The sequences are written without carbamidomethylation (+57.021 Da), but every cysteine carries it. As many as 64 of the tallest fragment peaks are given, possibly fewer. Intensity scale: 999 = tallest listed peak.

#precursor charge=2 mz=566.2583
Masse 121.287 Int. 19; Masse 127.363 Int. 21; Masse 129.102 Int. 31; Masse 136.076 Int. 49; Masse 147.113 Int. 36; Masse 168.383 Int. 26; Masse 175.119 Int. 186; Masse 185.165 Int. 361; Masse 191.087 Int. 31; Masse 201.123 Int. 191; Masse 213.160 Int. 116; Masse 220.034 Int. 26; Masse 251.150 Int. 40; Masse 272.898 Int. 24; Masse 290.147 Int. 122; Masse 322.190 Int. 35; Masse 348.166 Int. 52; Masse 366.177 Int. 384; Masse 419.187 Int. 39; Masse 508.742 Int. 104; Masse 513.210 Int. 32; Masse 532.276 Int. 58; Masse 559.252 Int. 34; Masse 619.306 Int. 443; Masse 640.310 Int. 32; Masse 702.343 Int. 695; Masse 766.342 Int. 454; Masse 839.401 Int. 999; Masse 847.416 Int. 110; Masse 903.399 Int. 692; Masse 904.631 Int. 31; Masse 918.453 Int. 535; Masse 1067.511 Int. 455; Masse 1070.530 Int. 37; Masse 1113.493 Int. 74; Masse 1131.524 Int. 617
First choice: DLHM(+15.99)SLEDR, confident, 99%
Chemical formula: C45H74N14O18S; Calculated monoisotopic mass: 1130.5026 Da; Explained intensity: 62%; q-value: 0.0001; Order taken from the database: none
Labelled peaks: y7-CH4SO (839.401), y6-CH4SO (702.343), y7 (903.399), y6 (766.342), y5 (619.306), b3 (366.177), a2 (201.123), y1 (175.119), y2 (290.147), y8^2 (508.742), y4 (532.276), b3-H2O (348.166), y3 (419.187), b4 (513.210)

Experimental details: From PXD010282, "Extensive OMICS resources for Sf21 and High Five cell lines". Organisms in this study: Spodoptera frugiperda and Trichoplusia ni. Conditions of this sample: strain: High Five; material: cells; extract: tryptic peptides, high pH reversed-phase prefractionated; method: MaxQuant Andromeda peak list, HCD FTMS. Digest: trypsin. Charge deconvolution was applied to those fragments whose charge was readable.